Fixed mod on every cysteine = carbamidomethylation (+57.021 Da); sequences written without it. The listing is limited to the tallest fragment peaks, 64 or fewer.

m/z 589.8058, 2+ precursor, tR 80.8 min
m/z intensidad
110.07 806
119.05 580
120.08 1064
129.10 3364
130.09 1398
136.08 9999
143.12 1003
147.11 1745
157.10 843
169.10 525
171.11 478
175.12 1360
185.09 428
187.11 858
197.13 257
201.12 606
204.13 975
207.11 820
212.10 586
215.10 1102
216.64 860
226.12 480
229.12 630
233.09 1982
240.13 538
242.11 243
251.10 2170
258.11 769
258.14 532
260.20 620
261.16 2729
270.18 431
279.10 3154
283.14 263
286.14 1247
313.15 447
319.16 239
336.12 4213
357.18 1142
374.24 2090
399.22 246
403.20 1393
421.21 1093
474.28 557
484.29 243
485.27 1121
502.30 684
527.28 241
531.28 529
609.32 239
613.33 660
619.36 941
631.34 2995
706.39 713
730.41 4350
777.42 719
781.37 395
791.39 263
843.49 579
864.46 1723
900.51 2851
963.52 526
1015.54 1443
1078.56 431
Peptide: YDGLVEQLGGK
Chance of being right: 0.50
Could also be: YDGLVEQIGGK 0.50
Measured neutral mass: 1177.597 Da
Peak identities, taking the likeliest candidate: y1 at 147.11 | y2 at 204.13 | y3 at 261.16 | y4 at 374.24 | y5 at 502.30 | y6 at 631.34 | y7 at 730.41 | y8 at 843.49 | y9 at 900.51 | y10 at 1015.54 | b2 at 279.10 | b3 at 336.12 | y1-H2O at 129.10 | y1-NH3 at 130.09 | y2-NH3 at 187.11 | y5-NH3 at 485.27 | y6-H2O at 613.33 | a2 at 251.10 | internal-GL-CO at 143.12 | internal-GL at 171.11 | internal-VE-CO at 201.12 | internal-VE at 229.12 | internal-EQ at 258.11 | internal-GLV at 270.18 | internal-DGL at 286.14 | internal-VEQ at 357.18 | internal-GLVE at 399.22 | imm. Y at 136.08

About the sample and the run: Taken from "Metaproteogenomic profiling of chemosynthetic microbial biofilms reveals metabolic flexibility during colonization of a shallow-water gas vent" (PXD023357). Experimental condition: organism: microbial mat metagenome (Epsilon- and Gammaproteobacteria); material: filamentous microbial biofilm; setting: shallow-water marine gas vent, about 3 m depth; extract: total protein, Laemmli buffer and urea, in-gel trypsin digest; method: label-free nanoLC-MS/MS, C18, Q Exactive HF, data-dependent acquisition. Digestion enzyme: trypsin.